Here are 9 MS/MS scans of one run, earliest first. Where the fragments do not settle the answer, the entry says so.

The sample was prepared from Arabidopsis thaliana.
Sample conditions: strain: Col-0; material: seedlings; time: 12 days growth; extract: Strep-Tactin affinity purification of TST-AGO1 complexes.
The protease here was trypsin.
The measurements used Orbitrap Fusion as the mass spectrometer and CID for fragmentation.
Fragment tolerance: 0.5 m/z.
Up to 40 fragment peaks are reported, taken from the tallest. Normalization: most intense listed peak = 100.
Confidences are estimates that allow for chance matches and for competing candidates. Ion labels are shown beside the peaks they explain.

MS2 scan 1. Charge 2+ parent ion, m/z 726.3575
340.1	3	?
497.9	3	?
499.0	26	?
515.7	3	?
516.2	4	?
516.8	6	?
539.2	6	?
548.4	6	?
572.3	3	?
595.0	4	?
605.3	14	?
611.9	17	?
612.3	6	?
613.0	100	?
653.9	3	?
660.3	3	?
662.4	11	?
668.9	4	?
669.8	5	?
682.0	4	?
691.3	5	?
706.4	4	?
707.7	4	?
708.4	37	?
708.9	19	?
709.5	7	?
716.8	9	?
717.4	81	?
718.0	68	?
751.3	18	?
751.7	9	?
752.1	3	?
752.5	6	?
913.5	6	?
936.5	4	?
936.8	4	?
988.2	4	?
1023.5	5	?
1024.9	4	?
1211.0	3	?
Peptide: no peptide assigned

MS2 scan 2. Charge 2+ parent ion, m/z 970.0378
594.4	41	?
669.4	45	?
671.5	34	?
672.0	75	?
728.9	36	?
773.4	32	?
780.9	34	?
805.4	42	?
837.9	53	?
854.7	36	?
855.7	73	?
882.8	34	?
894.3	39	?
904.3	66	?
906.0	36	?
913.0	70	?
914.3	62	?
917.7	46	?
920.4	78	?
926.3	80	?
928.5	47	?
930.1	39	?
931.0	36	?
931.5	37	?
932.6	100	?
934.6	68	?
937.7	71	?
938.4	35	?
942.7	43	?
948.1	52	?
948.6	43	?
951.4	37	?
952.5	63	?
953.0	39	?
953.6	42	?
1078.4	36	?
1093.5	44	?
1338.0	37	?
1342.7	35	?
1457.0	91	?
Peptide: no confident match

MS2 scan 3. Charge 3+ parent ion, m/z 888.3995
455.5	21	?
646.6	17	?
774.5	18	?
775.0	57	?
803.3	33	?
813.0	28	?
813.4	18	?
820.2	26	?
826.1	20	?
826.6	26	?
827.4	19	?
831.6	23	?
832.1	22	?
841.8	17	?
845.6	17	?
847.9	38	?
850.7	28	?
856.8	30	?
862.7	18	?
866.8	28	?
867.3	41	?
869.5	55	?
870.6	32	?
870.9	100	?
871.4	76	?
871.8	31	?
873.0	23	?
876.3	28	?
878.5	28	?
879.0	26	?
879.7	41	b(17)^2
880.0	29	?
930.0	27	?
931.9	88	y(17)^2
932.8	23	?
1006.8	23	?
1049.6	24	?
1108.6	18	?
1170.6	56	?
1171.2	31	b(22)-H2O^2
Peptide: YC(cam)DGASFSGDGQNQAAQLQFRGER isolated at M+1
Probability: 0.30

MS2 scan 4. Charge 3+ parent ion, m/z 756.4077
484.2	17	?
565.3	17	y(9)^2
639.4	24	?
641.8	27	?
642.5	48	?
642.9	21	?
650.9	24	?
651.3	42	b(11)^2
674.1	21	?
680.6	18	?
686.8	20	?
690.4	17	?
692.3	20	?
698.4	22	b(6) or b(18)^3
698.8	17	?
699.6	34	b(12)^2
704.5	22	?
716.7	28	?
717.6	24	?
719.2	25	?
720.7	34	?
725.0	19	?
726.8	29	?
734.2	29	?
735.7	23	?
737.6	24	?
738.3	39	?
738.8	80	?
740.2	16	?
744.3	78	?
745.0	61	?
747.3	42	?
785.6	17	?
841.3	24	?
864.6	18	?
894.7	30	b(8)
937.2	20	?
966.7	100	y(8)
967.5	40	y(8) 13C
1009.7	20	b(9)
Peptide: TIRVDIPVDKYPNYNFVGR isolated at M+1
Probability: 0.75

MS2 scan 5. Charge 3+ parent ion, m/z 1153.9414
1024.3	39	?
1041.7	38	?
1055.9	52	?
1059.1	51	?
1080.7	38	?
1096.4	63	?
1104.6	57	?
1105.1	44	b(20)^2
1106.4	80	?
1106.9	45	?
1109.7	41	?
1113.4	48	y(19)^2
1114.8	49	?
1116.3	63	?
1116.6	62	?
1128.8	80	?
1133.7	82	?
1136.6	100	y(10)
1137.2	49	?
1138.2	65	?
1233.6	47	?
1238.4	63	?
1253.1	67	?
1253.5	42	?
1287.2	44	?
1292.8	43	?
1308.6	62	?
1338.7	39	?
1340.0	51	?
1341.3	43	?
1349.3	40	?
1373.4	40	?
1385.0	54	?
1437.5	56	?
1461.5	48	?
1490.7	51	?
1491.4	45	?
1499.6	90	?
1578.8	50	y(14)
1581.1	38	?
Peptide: LKQGLGISPIVQQNQEFSIQNEDFPALPGYK isolated at M+1
Probability: 0.60

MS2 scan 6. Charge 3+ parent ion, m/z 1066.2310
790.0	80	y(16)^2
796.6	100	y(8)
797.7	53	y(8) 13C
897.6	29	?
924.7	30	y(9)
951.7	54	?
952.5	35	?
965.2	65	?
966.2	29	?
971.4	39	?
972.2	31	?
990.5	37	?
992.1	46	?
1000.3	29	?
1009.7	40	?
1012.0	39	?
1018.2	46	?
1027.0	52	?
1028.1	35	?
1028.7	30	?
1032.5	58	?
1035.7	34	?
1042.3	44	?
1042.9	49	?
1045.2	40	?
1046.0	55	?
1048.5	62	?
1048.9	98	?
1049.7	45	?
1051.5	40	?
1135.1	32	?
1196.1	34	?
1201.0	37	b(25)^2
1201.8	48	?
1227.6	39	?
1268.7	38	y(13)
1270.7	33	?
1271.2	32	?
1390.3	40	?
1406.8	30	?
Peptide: SMTLGKDGLGSSVGDVLPNVGSSLQPGGSLLPR isolated at M+1
Probability: 0.25

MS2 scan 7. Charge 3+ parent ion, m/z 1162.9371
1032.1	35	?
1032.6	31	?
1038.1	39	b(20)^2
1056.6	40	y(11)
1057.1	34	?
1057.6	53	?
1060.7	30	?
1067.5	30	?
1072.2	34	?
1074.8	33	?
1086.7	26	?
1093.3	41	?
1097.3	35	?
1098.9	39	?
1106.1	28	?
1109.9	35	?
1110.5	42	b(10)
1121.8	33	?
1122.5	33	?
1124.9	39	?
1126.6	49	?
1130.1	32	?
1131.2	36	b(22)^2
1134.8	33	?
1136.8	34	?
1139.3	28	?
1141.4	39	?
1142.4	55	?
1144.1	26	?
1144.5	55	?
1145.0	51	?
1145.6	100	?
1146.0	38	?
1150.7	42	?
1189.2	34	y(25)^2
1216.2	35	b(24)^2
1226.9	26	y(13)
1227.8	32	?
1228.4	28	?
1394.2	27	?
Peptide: TPGHPENFETPGIEVTTGPLGQ(deam)GIANAVGLALAEK
Probability: 0.10
Other candidates: TPGHPENFETPGIEVTTGPLGQGIANAVGLALAEK isolated at M+1, 0.10; TPGHPENFETPGIEVTTGPLGQGIAN(deam)AVGLALAEK, 0.05

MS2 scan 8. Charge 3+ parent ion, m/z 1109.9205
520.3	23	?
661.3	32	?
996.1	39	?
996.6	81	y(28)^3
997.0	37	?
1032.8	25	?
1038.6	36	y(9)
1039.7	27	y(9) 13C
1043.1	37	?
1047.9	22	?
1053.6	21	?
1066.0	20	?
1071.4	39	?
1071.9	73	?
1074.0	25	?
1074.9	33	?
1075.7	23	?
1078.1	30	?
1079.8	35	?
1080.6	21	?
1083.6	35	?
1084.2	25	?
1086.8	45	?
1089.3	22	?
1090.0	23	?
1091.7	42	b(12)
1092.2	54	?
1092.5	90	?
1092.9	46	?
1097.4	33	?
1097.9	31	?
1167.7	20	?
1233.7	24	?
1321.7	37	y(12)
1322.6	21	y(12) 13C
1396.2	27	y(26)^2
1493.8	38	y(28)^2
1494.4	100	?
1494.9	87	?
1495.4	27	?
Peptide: LGGIPVGVVAVETQTVMQIIPADPGQLDSHER isolated at M+1
Probability: 0.50
Other candidates: LGGIPVGVVAVETQTVMQ(deam)IIPADPGQLDSHER, 0.05

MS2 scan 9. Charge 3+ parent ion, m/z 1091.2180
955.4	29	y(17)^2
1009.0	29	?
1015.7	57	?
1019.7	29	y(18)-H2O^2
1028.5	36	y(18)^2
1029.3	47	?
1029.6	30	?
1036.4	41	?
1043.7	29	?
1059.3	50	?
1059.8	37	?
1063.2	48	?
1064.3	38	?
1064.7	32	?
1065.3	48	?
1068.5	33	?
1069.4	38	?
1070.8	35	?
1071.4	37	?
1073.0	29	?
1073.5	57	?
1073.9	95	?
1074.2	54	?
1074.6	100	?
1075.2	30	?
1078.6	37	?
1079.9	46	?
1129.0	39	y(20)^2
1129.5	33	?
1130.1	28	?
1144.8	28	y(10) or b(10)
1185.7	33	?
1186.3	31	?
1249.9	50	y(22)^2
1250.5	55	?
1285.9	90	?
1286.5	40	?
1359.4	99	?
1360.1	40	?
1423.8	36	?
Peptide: LELAQFAELEAFSQFSSDLDKATQNQLAR isolated at M+1
Probability: 0.50
Other candidates: LELAQFAELEAFSQ(deam)FSSDLDKATQNQLAR, 0.15; LELAQFAELEAFSQFSSDLDKATQN(deam)QLAR, 0.10; LELAQFAELEAFSQFSSDLDKATQNQ(deam)LAR, 0.05